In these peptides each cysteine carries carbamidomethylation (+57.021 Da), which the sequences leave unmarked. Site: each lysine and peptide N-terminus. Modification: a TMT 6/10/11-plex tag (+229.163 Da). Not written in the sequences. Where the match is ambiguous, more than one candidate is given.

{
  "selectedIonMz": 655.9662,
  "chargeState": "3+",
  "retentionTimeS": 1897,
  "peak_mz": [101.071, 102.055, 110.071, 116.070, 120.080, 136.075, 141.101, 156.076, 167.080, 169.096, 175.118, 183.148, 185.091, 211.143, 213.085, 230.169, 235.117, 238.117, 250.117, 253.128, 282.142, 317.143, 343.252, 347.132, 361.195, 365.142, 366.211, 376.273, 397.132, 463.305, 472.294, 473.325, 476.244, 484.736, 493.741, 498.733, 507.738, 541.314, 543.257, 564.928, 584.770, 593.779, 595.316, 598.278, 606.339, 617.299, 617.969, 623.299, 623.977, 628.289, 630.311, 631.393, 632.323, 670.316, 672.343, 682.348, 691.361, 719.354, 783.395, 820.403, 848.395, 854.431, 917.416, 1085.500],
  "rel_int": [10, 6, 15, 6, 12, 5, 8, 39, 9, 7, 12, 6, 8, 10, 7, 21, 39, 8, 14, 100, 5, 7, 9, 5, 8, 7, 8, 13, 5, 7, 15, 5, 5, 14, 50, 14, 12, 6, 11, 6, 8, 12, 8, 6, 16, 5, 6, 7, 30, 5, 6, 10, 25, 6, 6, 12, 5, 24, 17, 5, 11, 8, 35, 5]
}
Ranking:
#1 LECSES(+79.97)PATSTQLPH	0.99
Modified residues: phosphorylation on S6
Chemical formula: C76[13C]4H130N20[15N]O32PS
Calculated mass: 1964.8754 Da
Explained intensity: 56%
Backbone bonds with an ion: 13 of 14
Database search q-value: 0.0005
Neutral mass: 1964.877 Da
Residues the ladder does not order: T11-Q12
Peak annotations: 156.076 = y1+, 253.128 = y2+, 366.211 = y3+, 595.316 = y5+, 682.348 = y6+, 783.395 = y7+, 854.431 = y8+, 476.244 = y9++, 343.252 = b1+, 472.294 = b2+, 632.323 = b3+, 719.354 = b4+, 848.395 = b5+, 235.117 = y2-H2O+, 917.416 = b6-H3PO4+, 1085.500 = b8-H3PO4+, 691.361 = a4+, 820.403 = a5+, 623.299 = prec-H3PO4+++, 141.101 = internal PA-CO, 169.096 = internal PA, 183.148 = internal LP-CO, 211.143 = internal LP, 317.143 = internal STQ, 101.071 = immonium Q, 102.055 = immonium E, 110.071 = immonium H, 230.169 = intact tag

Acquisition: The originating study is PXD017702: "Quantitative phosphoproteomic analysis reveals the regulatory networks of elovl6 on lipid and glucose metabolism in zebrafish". The sample was prepared from Danio rerio. Experimental condition: material: liver; extract: IMAC phosphopeptide enrichment; tmt mix: wild type and elovl6 knockout livers. Digest: trypsin. Instrument: Q Exactive Plus; fragmentation: HCD.